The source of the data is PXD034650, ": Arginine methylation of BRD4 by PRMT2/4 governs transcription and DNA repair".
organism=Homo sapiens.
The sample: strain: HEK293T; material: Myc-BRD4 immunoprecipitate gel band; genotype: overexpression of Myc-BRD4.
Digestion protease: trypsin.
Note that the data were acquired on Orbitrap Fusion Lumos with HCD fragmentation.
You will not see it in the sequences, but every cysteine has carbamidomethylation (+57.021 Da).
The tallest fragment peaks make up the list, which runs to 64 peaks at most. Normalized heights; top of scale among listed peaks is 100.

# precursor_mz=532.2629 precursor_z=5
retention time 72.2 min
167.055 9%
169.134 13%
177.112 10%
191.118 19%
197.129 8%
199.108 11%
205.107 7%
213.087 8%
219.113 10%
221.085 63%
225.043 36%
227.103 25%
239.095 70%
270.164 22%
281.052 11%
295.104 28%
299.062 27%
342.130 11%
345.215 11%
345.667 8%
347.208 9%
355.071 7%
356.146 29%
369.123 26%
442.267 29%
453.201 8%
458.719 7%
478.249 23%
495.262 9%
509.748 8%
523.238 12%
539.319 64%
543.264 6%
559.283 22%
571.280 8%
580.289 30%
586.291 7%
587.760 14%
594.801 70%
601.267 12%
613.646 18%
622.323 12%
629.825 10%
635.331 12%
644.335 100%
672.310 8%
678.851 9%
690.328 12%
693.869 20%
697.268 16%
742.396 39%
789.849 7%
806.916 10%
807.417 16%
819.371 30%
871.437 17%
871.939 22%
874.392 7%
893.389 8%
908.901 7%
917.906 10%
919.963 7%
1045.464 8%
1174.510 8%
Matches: unknown
Precursor neutral mass: 2656.278 Da